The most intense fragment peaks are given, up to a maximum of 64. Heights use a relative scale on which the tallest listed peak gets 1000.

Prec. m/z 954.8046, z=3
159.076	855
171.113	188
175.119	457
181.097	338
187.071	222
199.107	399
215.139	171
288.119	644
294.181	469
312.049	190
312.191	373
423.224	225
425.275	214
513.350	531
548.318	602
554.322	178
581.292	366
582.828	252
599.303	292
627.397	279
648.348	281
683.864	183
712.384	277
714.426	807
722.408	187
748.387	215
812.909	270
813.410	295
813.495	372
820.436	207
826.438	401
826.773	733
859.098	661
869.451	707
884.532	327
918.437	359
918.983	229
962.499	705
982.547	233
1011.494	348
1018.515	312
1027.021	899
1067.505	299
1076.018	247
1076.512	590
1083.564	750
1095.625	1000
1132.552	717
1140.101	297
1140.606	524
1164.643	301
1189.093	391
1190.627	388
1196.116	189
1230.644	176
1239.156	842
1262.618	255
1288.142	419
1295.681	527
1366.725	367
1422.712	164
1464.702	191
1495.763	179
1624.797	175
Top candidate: TGEPTLLESVLEEAMS(ph)PNAVSNPLKR
Posterior probability: 99%
Also possible: none in contention
Modified residues: phosphorylation on S16 | Molecular formula: C119H201N32O45PS | Matched intensity: 88% | Backbone bonds with an ion: 17 of 25 | Residues whose order the peaks leave open: T1-G2, P4-T5, S9-V10, A14-M15, P17-N18, P23-K25
Fragment matches:
y1	175.119
y4	513.350
y5	627.397
y6	714.426
y7	813.495
y8	884.532
y10	1095.625
y10++	548.318
y11	1262.618
y13	1464.702
y16++	918.437
y18++	1011.494
y19++	1076.018
y20++	1132.552
y21++	1189.093
y23++	1288.142
y23+++	859.098
b2	159.076
b3	288.119
b6	599.303
b7	712.384
b11	1140.606
y11-H3PO4	1164.643
y11-H3PO4++	582.828
y12-H3PO4	1295.681
y12-H3PO4++	648.348
y13-H3PO4	1366.725
y13-H3PO4++	683.864
y14-H3PO4	1495.763
y14-H3PO4++	748.387
y15-H3PO4	1624.797
y15-H3PO4++	812.909
y16-H3PO4++	869.451
y17-H3PO4++	918.983
y18-H3PO4++	962.499
y19-H3PO4++	1027.021
y19-NH3++	1067.505
y20-H3PO4++	1083.564
y21-H3PO4++	1140.101
y22-H3PO4++	1190.627
y23-H3PO4++	1239.156
b6-H2O	581.292
internal AV	171.113
internal PT-H2O	181.097
internal GE	187.071
internal PT	199.107
internal TL	215.139
internal PTL-H2O	294.181
internal PTL	312.191
internal PTLL	425.275
internal PTLLE	554.322
y15-H3PO4++ isotope	813.410
y19++ isotope	1076.512

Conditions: Species listed for the study: Saccharomyces cerevisiae and Homo sapiens. Sample conditions: extract: phosphopeptides (Fe(III)-IMAC enrichment). Instrument = Orbitrap Fusion Lumos.